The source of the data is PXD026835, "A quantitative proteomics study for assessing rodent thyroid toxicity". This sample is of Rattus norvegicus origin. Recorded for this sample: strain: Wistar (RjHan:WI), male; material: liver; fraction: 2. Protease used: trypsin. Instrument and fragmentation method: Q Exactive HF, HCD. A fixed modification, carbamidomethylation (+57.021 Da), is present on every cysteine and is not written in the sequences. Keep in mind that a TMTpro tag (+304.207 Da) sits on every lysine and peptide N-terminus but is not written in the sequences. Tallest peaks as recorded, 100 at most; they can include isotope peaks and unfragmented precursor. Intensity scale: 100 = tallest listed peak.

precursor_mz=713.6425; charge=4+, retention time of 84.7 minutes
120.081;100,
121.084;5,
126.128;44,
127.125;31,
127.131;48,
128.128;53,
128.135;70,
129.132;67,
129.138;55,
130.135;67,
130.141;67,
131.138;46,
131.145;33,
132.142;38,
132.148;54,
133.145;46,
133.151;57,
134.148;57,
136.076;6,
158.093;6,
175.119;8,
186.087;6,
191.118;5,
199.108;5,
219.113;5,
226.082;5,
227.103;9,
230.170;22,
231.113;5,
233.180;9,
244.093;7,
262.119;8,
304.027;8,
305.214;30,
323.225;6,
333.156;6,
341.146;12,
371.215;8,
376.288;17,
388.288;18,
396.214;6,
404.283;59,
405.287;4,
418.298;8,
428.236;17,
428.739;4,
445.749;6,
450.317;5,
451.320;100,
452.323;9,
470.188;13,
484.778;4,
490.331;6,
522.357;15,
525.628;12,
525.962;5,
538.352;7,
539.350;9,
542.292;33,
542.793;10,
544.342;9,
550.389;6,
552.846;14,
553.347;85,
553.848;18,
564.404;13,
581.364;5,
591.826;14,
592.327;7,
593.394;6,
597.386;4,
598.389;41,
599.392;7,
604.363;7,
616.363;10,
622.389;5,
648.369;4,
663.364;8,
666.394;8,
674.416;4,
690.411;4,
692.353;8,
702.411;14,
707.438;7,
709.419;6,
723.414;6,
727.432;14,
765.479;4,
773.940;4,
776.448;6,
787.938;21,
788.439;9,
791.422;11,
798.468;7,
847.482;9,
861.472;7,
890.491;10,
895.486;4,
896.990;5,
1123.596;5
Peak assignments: 451.320 is y1, 598.389 is y2, 727.432 is y3, 798.468 is y4, 404.283 is b1, 616.363 is b3, 553.347 is b5(2+), 666.394 is b7(2+), 723.414 is b8(2+), 787.938 is b9(2+), 861.472 is b10(2+), 896.990 is b11(2+), 581.364 is y2-NH3, 709.419 is y3-H2O, 895.486 is y5-NH3, 544.342 is b5-H2O(2+), 376.288 is a1, 158.093 is internal NA-CO, 186.087 is internal NA, 191.118 is internal FA-CO, 199.108 is internal PE-CO, 219.113 is internal FA, 226.082 is internal EN-H2O, 227.103 is internal PE, 244.093 is internal EN, 262.119 is internal FN, 333.156 is internal AFN, 341.146 is internal PEN, 470.188 is internal PENE, 490.331 is internal GK, 702.411 is internal PDGK, 120.081 is Imm-F, 305.214 is cleaved tag, 126.128 is reporter ion, 127.125 is reporter ion, 127.131 is reporter ion, 128.128 is reporter ion, 128.135 is reporter ion, 129.132 is reporter ion, 129.138 is reporter ion, 130.135 is reporter ion, 130.141 is reporter ion, 131.138 is reporter ion, 131.145 is reporter ion, 132.142 is reporter ion, 132.148 is reporter ion, 133.145 is reporter ion, 133.151 is reporter ion, 134.148 is reporter ion, 121.084 is Imm-F iso1, 405.287 is b1 iso1, 452.323 is y1 iso1, 553.848 is b5(2+) iso1, 599.392 is y2 iso1, 788.439 is b9(2+) iso1
What it could be: {"VPDGKPENEFAFNAEFK": "very strong"}
PTMs: only the fixed ones; Mass error: +1.2 ppm; Matched intensity: 80%; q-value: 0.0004; Protein: inorganic diphosphatase (Ppa1, Q499R7); Position in protein: 237-253; Precursor neutral mass: 2850.541 Da